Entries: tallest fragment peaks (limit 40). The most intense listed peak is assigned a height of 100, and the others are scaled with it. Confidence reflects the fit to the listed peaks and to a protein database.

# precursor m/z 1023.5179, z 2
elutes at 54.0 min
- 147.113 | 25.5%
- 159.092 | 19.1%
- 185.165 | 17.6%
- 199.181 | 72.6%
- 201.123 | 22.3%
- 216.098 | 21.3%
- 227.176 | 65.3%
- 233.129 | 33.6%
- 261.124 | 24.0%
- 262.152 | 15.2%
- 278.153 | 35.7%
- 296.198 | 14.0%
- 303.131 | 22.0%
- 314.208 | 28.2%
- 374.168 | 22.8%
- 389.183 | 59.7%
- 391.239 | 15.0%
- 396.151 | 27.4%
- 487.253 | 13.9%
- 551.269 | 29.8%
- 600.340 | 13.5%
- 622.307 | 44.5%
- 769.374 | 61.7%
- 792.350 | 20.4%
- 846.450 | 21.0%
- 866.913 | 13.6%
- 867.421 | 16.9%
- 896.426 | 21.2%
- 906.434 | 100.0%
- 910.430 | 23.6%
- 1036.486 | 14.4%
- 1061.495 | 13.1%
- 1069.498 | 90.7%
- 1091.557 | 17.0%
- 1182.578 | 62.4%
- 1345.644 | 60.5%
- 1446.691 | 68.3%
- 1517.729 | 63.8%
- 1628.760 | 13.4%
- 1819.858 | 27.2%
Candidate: LLSSQATYLYHFAC(cam)LMK
Posterior probability: 99%
Mods: carbamidomethylation on C14
Elemental formula: C94H144N22O25S2
Theoretical neutral mass: 2045.0114 Da
Precursor error: +4.8 ppm
Intensity explained: 78%
Bonds covered: 14 of 16
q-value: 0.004
Precursor neutral mass: 2045.021 Da
Residues the ladder does not order: S4-Q5
Peak assignments:
- 147.113 | 25.5% y1
- 159.092 | 19.1% n/a
- 185.165 | 17.6% n/a
- 199.181 | 72.6% a2
- 201.123 | 22.3% int(LS)
- 216.098 | 21.3% int(SQ)
- 227.176 | 65.3% b2
- 233.129 | 33.6% n/a
- 261.124 | 24.0% y2-17
- 262.152 | 15.2% n/a
- 278.153 | 35.7% y2
- 296.198 | 14.0% b3-18
- 303.131 | 22.0% int(SSQ)
- 314.208 | 28.2% b3
- 374.168 | 22.8% int(SSQA)
- 389.183 | 59.7% n/a
- 391.239 | 15.0% y3
- 396.151 | 27.4% n/a
- 487.253 | 13.9% n/a
- 551.269 | 29.8% y4
- 600.340 | 13.5% b6
- 622.307 | 44.5% y5
- 769.374 | 61.7% y6
- 792.350 | 20.4% n/a
- 846.450 | 21.0% n/a
- 866.913 | 13.6% y14^2
- 867.421 | 16.9% y14^2+i
- 896.426 | 21.2% n/a
- 906.434 | 100.0% y7
- 910.430 | 23.6% y15^2
- 1036.486 | 14.4% n/a
- 1061.495 | 13.1% n/a
- 1069.498 | 90.7% y8
- 1091.557 | 17.0% n/a
- 1182.578 | 62.4% y9
- 1345.644 | 60.5% y10
- 1446.691 | 68.3% y11
- 1517.729 | 63.8% y12
- 1628.760 | 13.4% y13-17
- 1819.858 | 27.2% y15

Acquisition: Digestion protease: trypsin. Recorded on Q Exactive.